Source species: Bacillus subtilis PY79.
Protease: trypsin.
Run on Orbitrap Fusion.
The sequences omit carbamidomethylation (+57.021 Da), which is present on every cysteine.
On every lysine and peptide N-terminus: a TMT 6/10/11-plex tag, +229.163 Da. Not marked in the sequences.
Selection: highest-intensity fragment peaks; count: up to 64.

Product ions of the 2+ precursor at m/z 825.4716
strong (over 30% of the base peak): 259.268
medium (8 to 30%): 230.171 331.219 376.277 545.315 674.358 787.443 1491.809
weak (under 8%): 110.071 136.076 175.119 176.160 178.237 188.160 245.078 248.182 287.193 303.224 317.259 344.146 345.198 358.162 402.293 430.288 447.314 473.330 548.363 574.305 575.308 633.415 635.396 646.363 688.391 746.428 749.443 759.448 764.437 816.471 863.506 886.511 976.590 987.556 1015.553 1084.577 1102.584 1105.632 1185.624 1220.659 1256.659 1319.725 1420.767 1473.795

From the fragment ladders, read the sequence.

Precursor m/z = 825.4716, charge = 2+, neutral mass = 1648.929 Da.

Series: y; read from: C-terminus; start: water plus a proton (19.018):
y1 376.277: +357.259 = K(+229.16)
y2 447.314: +71.037 = A
y3 548.363: +101.049 = T
y4 635.396: +87.033 = S
y5 764.437: +129.041 = E
y6 863.506: +99.069 = V
y7 976.590: +113.084 = L/I
y8 1105.632: +129.042 = E
y9 1220.659: +115.027 = D
y10 1319.725: +99.066 = V
Beyond the last y ion, up to the whole peptide (MH+): 330.21 = T with the terminal +229.16

The b series goes from the N-terminus, and its starting value is a proton (1.007):
b1 331.219: +330.212 = T with the terminal +229.16
b2 430.288: +99.069 = V
b3 545.315: +115.027 = D
b4 674.358: +129.043 = E
b5 787.443: +113.085 = L/I
b6 886.511: +99.068 = V
b7 1015.553: +129.042 = E
b8 1102.584: +87.031 = S
Between the last b ion and the whole peptide (MH+ - H2O): 529.34 = unidentified residues

For the matched peptide, TVDEIVESTAK, the calculated mass is 1648.929 Da. Telling L from I takes more than these masses.

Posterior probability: 0.99
Annotated peaks: y1 376.277, y2 447.314, y3 548.363, y4 635.396, y5 764.437, y6 863.506, y7 976.590, y8 1105.632, y9 1220.659, y10 1319.725, b1 331.219, b2 430.288, b3 545.315, b4 674.358, b5 787.443, b6 886.511, b7 1015.553, b8 1102.584, y5-H2O 746.428, b8-H2O 1084.577, b9-H2O 1185.624, b10-H2O 1256.659, a1 303.224, a2 402.293, a4 646.363, a5 759.448, a7 987.556, parent-H2O 2+ 816.471, int. DE 245.078, int. VDE 344.146, int. DEI 358.162, intact tag 230.171